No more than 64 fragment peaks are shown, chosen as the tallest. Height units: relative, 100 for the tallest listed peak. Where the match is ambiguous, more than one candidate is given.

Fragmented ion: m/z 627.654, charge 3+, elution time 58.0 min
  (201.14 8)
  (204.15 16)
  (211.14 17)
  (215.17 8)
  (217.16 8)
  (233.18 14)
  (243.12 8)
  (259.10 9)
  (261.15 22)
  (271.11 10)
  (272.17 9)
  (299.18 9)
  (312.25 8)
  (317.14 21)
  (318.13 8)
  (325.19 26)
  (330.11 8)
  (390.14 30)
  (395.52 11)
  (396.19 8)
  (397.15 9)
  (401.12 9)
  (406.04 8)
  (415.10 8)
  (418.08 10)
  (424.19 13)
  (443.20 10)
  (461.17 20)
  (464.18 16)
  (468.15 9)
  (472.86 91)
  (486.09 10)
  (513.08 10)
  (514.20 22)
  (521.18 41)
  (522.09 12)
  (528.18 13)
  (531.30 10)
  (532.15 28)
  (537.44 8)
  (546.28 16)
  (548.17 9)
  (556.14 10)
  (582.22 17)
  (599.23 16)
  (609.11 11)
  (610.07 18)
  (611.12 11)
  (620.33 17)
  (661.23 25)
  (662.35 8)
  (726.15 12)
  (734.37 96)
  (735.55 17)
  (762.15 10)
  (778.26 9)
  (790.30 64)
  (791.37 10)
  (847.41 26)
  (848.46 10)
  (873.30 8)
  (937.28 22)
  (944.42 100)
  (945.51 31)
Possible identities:
1. M(ox)LEAAEEFPINVGFLGK	confident, 99%
Modified residues: oxidation on M1
Elemental formula: C86H133N19O26S
Matched intensity: 67%
Cleavages seen: 13 of 16
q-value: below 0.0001
From protein: Urease subunit alpha (ureC, P77837)
Location: 183-199
Organism: Bacillus subtilis
Precursor neutral mass: 1879.940 Da
Residues whose order the peaks leave open: M1-E3, G16-K17
Peak assignments: 944.42 y9, 734.37 y7, 472.86 y9++, 790.30 b7, 521.18 y5, 945.51 y9 13C, 390.14 b3, 532.15 b5, 847.41 y8, 661.23 b6, 514.20 b5-H2O, 937.28 b8, 261.15 b2 or y5++, 317.14 y3, 461.17 b4, 620.33 y6, 735.55 y7 13C, 546.28 y10++, 204.15 y2, 464.18 y4, 424.19 y8++, 522.09 y5 13C, 848.46 y8 13C, 791.37 b7 13C, 299.18 y3-H2O, 662.35 b6 13C, 243.12 b2-H2O

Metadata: The biological material was derived from Bacillus subtilis subsp. subtilis NCIB 3610 = ATCC 6051 = DSM 10. Sample details: strain: NCIB 3610; material: pellicle biofilm cells; time: 32 h. The digestion used trypsin. Fragmentation type: HCD. Fragment masses are of low resolution, good to about 0.5 m/z.